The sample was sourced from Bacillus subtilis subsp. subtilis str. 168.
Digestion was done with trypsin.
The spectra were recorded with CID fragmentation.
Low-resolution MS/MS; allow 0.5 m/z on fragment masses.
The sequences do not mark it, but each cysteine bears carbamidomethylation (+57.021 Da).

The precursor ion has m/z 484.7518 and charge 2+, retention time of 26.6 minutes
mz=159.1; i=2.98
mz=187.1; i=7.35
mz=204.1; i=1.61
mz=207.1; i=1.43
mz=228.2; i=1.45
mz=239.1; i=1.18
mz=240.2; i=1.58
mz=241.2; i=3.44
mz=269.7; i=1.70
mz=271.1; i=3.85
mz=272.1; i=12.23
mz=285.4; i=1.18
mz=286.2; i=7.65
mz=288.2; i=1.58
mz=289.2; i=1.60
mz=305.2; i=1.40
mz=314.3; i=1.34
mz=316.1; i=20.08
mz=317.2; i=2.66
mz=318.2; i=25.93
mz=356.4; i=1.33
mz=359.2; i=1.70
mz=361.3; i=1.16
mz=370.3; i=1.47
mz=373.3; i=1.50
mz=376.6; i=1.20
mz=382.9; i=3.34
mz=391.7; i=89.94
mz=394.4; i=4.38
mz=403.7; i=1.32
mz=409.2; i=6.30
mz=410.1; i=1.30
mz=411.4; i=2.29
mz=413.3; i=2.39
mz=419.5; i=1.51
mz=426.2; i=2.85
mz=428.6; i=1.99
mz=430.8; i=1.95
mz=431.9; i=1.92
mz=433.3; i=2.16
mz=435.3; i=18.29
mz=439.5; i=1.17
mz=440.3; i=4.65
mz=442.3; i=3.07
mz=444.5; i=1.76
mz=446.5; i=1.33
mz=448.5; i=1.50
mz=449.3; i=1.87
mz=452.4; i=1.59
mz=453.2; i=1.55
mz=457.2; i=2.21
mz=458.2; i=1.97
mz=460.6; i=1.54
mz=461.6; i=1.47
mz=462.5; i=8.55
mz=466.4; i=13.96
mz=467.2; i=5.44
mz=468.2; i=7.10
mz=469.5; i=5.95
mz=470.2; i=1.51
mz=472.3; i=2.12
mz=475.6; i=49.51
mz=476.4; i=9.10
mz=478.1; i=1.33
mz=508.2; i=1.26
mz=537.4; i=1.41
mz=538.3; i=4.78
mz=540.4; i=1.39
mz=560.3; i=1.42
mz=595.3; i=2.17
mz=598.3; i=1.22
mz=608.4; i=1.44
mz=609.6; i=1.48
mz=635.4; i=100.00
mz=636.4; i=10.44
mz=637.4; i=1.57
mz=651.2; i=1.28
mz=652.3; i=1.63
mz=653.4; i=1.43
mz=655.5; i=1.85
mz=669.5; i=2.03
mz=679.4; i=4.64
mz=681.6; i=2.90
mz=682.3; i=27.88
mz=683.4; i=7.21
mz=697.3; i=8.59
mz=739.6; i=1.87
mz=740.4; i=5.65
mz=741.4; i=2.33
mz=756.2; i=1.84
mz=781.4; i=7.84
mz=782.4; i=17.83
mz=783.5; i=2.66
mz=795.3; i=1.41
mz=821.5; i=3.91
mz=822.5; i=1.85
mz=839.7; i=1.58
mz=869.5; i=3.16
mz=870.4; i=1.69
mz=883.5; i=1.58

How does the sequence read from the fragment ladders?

The neutral mass is 967.489 Da for the 2+ precursor at m/z 484.7518.

From the C-terminus, the y series, with water plus one proton (19.018) as its origin:
y2 272.1: +253.1 = perhaps P + R (order unknown)
y3 409.2: +137.1 = H
y4 538.3: +129.1 = E
y5 635.4: +97.1 = P
y6 782.4: +147.0 = F
y7 869.5: +87.1 = S
Last y ion to whole peptide (MH+): 99.0 = V

b ladder, read from the N-terminal end, beginning with a proton (1.007):
b ion 187.1: +186.1 = perhaps W, or A + D, or E + G, or S + V (order unknown)
b ion 697.3: +510.2 = a stretch of undetermined residues
Delta (MH+ - H2O - last b): 253.2 = perhaps P + R (order unknown)

These steps get as far as VSFPEH{253.1}, leaving the gaps open.

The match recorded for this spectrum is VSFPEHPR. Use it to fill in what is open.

The gap of 253.1 is PR, calculated 253.154.
Its calculated mass is 967.488 Da, and the precursor gives 967.489.

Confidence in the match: near certain
Ions assigned:
a2: 159.1
b2: 187.1
y2: 272.1
b3-H2O: 316.1
y5²⁺: 318.2
y6²⁺: 391.7
y3: 409.2
y3+i: 410.1
b4-H2O: 413.3
y7²⁺: 435.3
precursor-H2O²⁺: 475.6
y4: 538.3
y5: 635.4
y5+i: 636.4
b6-H2O: 679.4
b6: 697.3
y6: 782.4
y6+i: 783.5
y7: 869.5
y7+i: 870.4